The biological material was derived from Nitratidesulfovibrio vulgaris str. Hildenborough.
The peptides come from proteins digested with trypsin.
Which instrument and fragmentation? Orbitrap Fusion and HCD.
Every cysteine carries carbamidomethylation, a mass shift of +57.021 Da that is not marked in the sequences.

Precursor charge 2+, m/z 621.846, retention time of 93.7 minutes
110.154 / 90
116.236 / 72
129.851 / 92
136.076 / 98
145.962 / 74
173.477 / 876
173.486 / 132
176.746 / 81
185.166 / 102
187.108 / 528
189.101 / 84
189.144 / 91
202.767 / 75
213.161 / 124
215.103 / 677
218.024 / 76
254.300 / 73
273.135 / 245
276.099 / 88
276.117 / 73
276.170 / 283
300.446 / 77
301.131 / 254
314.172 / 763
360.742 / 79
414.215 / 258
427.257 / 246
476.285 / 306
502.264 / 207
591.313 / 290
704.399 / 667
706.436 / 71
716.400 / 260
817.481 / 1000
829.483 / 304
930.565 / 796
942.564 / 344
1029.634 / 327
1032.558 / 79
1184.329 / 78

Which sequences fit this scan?
NWLLTLPETR
Confidence: 0.99

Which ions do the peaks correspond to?
y8	942.56
y7	829.48
y2	276.17
y6	716.40
b3	414.22
b2	301.13
a2	273.14
y4	502.26
Apparently also in the isolation window: DVVILLDSITR (2+, m/z 622.37): b2 215.10, b3 314.17, b4 427.26, y4 476.29, y5 591.31, y6 704.40, y7 817.48, y8 930.57, y9 1029.63